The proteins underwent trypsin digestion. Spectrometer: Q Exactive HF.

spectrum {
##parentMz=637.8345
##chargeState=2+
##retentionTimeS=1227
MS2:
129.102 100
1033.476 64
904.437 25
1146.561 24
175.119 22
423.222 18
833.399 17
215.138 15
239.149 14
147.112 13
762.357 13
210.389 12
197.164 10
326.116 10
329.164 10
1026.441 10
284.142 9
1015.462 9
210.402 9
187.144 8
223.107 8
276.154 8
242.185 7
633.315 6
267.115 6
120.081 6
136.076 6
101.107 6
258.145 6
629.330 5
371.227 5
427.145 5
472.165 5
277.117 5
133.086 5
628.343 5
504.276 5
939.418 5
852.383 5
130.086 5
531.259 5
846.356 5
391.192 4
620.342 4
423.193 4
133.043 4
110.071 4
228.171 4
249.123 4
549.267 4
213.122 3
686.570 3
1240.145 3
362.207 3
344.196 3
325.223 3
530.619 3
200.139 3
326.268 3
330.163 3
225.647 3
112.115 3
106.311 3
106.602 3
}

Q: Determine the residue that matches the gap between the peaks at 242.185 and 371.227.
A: The peaks are 129.042 apart, matching glutamate (E) with residue mass 129.043.

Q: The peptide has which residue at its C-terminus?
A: Arginine [R].

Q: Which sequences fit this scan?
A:
1) KIEAAEEISER	0.99

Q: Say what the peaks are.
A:
101.107,a1
175.119,y1
242.185,b2
330.163,internal EIS
371.227,b3
391.192,y3
504.276,y4
633.315,y5
762.357,y6
833.399,y7
904.437,y8
1015.462,y9-H2O
1033.476,y9
1146.561,y10

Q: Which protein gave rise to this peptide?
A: Prohibitin (LOC116295634, A0A6P8HVK6, Actinia tenebrosa), residues 240 to 250.

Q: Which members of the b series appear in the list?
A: b2 and b3.

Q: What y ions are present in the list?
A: y1, y3, y4, y5, y6, y7, y8, y9 and y10.

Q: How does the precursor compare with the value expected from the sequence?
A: The mass error is +2.4 ppm, as the calculated m/z is 637.8330.